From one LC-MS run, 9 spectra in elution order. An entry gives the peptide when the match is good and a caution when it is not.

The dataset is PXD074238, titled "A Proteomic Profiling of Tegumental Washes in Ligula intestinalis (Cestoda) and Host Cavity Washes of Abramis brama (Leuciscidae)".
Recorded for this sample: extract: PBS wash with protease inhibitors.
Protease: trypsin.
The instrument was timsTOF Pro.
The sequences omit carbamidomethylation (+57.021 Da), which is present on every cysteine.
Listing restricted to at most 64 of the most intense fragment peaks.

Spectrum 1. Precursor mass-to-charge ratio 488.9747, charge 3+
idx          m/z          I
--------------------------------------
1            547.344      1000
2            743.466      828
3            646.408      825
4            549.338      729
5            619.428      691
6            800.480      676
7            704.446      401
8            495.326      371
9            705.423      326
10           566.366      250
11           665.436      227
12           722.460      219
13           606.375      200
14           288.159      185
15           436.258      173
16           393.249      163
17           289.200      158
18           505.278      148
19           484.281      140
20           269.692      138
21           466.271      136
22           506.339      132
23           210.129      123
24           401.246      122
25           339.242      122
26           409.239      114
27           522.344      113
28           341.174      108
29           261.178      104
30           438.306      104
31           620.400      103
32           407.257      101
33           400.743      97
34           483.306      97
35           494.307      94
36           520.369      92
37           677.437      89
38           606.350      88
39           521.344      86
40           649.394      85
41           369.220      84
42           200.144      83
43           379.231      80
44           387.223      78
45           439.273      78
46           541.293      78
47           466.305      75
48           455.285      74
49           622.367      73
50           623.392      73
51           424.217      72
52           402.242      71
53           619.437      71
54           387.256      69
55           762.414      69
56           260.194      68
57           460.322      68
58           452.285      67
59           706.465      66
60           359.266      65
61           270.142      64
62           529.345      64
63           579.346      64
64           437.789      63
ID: QVKPLVGPVSTVLK (99%)
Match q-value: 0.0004
Neutral mass: 1463.902 Da
Order not fixed by the main ion series: Q1-L5, S10-T11, L13-K14
Assigned peaks:
y(2)+: 260.194
y(3)+: 359.266
y(5)+: 547.344
y(6)+: 646.408
y(7)+: 743.466
y(8)+: 800.480
y(8)++: 400.743
b(5)+: 566.366
b(6)+: 665.436
b(7)+: 722.460
b(4)-NH3+: 436.258
b(5)-NH3+: 549.338
b(7)-H2O+: 704.446
b(7)-NH3+: 705.423
b(8)-H2O++: 401.246
b(10)-H2O++: 494.307
precursor-NH3+++: 483.306
internal-KPL: 339.242
internal-VSTV: 387.223
internal-VKPL: 438.306

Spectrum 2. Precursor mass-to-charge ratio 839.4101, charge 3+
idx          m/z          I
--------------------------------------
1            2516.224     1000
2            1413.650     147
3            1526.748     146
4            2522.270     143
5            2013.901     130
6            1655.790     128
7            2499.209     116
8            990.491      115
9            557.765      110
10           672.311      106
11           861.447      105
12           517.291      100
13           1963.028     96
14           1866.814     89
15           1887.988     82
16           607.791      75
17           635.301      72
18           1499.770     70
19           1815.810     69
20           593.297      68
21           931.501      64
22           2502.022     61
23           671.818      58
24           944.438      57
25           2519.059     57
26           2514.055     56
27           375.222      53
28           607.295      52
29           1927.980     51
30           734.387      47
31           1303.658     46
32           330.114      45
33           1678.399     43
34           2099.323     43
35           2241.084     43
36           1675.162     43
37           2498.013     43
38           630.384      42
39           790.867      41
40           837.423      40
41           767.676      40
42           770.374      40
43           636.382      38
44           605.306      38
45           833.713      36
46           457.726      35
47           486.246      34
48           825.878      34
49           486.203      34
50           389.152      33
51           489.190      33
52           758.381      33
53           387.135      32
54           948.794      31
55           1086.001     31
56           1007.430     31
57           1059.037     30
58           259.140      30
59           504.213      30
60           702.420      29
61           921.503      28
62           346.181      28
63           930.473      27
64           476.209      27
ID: KPEKDEWGSGVEALECALQLEK (90%)
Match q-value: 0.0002
Neutral mass: 2515.208 Da
Order not fixed by the main ion series: K1-G10, Q19-L20, E21-K22
Assigned peaks:
y(4)+: 517.291
y(5)+: 630.384
y(7)+: 861.447
y(8)+: 990.491
y(11)+: 1303.658
b(10)++: 557.765
b(11)++: 607.295
b(12)++: 671.818
b(13)+: 1413.650
b(14)+: 1526.748
b(15)+: 1655.790
b(16)+: 1815.810
b(20)+: 2241.084
precursor+: 2516.224

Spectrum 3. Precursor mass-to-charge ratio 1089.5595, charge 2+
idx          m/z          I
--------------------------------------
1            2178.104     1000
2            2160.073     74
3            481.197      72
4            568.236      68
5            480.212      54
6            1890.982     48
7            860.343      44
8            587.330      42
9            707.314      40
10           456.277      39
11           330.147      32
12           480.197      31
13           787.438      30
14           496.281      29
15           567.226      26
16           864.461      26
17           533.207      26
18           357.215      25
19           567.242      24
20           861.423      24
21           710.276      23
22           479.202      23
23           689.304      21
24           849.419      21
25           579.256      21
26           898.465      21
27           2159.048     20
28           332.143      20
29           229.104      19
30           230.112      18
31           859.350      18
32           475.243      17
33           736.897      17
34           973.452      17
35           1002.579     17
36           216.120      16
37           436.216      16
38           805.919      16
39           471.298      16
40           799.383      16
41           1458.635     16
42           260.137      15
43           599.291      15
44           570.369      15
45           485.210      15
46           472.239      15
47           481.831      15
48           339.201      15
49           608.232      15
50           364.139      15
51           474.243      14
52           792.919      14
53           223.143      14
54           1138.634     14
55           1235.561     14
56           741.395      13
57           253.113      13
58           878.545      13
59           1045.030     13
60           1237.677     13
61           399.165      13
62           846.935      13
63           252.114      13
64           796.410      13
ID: TWYQQFSVHTLSLIQGNR (90%)
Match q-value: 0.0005
Neutral mass: 2177.104 Da
Order not fixed by the main ion series: T1-W2, F6-V8, H9-L11, S12-L13, Q15-R18
Assigned peaks:
y(4)+: 474.243
y(5)+: 587.330
y(7)+: 787.438
y(10)+: 1138.634
y(15)++: 864.461
y(16)+: 1890.982
b(4)+: 579.256
b(5)+: 707.314
b(5)-H2O+: 689.304
a(2)+: 260.137
precursor+: 2178.104

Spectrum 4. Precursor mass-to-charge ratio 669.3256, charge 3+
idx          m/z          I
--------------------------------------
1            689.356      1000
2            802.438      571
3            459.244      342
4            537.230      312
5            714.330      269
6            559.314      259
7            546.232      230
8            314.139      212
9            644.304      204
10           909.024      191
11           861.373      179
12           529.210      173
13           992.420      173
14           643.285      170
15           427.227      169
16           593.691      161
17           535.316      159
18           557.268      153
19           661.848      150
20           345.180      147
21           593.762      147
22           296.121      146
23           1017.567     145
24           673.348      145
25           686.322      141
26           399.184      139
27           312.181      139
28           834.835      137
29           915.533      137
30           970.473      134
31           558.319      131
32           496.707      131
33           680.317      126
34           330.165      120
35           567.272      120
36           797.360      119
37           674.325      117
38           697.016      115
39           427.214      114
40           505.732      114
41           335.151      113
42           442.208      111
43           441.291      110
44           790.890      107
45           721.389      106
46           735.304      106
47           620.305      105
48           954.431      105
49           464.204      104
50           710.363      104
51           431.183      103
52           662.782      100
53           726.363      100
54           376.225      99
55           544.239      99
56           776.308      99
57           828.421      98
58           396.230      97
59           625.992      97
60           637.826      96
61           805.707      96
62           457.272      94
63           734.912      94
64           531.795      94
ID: PSELETAM[+15.9949]ESLIMVFHR (99%)
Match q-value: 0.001
Neutral mass: 2004.955 Da
Order not fixed by the main ion series: P1-E3, E5-S10, H16-R17
Assigned peaks:
y(2)+: 312.181
y(3)+: 459.244
y(4)+: 558.319
y(5)+: 689.356
y(5)++: 345.180
y(6)+: 802.438
y(7)+: 915.533
b(3)+: 314.139
b(4)+: 427.214
b(3)-H2O+: 296.121
internal-SEL: 330.165

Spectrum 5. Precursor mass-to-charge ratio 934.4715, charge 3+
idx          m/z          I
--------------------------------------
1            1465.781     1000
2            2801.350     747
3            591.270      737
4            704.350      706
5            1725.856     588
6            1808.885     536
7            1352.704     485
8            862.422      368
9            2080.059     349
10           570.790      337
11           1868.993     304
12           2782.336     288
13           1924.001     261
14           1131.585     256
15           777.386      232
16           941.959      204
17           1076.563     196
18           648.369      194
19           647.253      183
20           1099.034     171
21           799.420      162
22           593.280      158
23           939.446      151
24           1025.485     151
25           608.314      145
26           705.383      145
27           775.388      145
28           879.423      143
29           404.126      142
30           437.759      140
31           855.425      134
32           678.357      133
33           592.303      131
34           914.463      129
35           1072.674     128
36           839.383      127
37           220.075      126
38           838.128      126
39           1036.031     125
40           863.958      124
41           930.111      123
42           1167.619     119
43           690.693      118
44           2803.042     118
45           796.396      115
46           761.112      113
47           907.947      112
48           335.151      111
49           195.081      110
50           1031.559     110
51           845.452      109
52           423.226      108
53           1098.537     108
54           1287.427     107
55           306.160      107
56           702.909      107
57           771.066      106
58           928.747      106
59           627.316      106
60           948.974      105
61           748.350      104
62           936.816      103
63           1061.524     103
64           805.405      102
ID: IVGCTHITAQTAVLMETLSALGAQCR (90%)
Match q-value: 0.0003
Neutral mass: 2800.393 Da
Order not fixed by the main ion series: I1-A12, M15-E16, T17-L18, G22-Q24, C25-R26
Assigned peaks:
y(2)+: 335.151
y(5)+: 591.270
y(6)+: 704.350
y(7)+: 775.388
y(8)+: 862.422
y(10)+: 1076.563
b(12)++: 627.316
b(13)+: 1352.704
b(14)+: 1465.781
b(16)+: 1725.856
b(17)-H2O+: 1808.885
b(20)-H2O+: 2080.059

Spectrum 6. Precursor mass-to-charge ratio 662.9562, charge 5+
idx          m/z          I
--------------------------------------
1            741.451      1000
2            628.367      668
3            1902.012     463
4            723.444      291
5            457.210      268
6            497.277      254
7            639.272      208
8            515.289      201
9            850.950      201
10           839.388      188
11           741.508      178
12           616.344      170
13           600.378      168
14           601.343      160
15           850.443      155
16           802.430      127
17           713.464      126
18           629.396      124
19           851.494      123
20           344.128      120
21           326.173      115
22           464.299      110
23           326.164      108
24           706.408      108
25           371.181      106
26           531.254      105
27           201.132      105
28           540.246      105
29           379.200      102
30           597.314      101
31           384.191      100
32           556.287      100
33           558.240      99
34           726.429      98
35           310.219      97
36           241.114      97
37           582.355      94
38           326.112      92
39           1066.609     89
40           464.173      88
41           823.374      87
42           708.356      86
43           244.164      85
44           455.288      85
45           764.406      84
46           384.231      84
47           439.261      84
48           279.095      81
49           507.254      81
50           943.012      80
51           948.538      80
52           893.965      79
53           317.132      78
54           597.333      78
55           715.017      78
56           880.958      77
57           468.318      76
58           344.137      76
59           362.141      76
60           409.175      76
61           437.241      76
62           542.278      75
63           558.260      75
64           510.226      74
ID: KGELSIIPVEMTLLSPCLHMLPHLHFGLK (90%)
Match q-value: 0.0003
Neutral mass: 3309.745 Da
Order not fixed by the main ion series: K1-S5, P8-E10, M11-L13, P16-L21, H23-L24, H25-K29
Assigned peaks:
y(5)+: 601.343
y(7)+: 851.494
y(8)+: 948.538
y(14)++: 850.443
y(15)++: 893.965
b(5)+: 515.289
b(6)+: 628.367
b(7)+: 741.451
b(10)+: 1066.609
b(13)++: 706.408
b(5)-H2O+: 497.277
b(7)-H2O+: 723.444
internal-PVE: 326.173
internal-PVEM: 457.210
internal-PVEMT: 558.260
internal-PCLHM: 639.272
y(14)++ 13C: 850.950

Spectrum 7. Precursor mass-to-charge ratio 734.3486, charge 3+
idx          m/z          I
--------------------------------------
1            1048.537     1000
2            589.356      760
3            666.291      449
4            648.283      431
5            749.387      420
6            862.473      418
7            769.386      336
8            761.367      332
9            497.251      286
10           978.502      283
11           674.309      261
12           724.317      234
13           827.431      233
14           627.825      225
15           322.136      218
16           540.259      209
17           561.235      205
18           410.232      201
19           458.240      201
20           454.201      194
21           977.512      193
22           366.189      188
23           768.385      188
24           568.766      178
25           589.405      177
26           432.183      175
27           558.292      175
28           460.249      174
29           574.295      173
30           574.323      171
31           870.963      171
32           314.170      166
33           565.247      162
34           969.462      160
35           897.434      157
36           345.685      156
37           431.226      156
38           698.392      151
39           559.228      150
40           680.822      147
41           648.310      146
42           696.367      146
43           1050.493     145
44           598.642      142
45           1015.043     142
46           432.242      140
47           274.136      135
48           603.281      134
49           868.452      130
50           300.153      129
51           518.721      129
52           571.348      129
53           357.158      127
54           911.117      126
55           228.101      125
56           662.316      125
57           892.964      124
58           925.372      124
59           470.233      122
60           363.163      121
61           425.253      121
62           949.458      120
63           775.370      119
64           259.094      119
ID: GYTSWAIGMSVADLCESILK (90%)
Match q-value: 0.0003
Neutral mass: 2200.024 Da
Order not fixed by the main ion series: G1-T3, S4-A6, I7-V11, E16-K20
Assigned peaks:
y(5)+: 589.356
y(6)+: 749.387
y(7)+: 862.473
y(8)+: 977.512
y(9)+: 1048.537
y(14)++: 768.385
b(3)+: 322.136
b(6)+: 666.291
y(5)-H2O+: 571.348
y(6)-H2O++: 366.189
b(6)-H2O+: 648.283
b(7)-H2O+: 761.367
internal-SWAI: 458.240

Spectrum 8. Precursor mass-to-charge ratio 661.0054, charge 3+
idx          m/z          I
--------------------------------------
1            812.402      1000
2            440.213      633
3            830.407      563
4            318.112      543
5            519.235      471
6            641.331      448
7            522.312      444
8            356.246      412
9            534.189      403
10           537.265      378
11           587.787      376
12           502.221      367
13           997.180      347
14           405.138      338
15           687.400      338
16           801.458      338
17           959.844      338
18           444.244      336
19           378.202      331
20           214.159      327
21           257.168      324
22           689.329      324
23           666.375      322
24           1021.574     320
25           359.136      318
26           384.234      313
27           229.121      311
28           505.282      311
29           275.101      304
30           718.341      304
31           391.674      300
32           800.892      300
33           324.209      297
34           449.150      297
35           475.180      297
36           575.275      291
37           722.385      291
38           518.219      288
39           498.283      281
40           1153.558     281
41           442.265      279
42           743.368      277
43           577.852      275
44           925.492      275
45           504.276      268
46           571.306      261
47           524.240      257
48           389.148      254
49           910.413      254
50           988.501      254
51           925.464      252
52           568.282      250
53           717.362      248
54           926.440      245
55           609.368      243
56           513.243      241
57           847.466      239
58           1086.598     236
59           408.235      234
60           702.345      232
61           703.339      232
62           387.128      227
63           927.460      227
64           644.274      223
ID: QIVTEMAGLLSAMDFVQK (60%)
Neutral mass: 1979.994 Da
Assigned peaks:
b(4)+: 442.265
b(5)+: 571.306
b(6)+: 702.345
b(8)+: 830.407
y(4)-NH3+: 504.276
b(8)-H2O+: 812.402
b(9)-H2O+: 925.492
a(2)+: 214.159

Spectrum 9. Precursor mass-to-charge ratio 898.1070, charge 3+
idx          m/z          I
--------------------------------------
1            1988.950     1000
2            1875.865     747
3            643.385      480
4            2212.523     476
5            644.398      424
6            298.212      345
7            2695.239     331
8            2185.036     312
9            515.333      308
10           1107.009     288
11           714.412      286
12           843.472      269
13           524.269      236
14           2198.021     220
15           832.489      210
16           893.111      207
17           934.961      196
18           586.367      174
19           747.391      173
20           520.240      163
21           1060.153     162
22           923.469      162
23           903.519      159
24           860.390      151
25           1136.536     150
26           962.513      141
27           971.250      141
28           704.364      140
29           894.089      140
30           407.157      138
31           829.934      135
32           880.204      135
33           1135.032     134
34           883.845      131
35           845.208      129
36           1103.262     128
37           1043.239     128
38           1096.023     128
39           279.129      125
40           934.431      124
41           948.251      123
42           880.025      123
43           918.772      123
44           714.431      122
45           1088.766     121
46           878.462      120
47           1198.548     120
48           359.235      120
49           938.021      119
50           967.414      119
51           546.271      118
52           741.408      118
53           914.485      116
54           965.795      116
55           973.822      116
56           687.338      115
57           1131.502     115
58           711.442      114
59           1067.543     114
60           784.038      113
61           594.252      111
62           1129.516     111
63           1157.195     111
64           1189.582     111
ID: AILENYISALNSLWHPECFVCR (60%)
Neutral mass: 2691.299 Da
Assigned peaks:
y(7)+: 967.414
y(15)+: 1875.865
y(16)+: 1988.950
b(3)+: 298.212
b(6)+: 704.364
b(5)-NH3+: 524.269
b(6)-NH3+: 687.338
internal-ENY: 407.157
internal-LENY: 520.240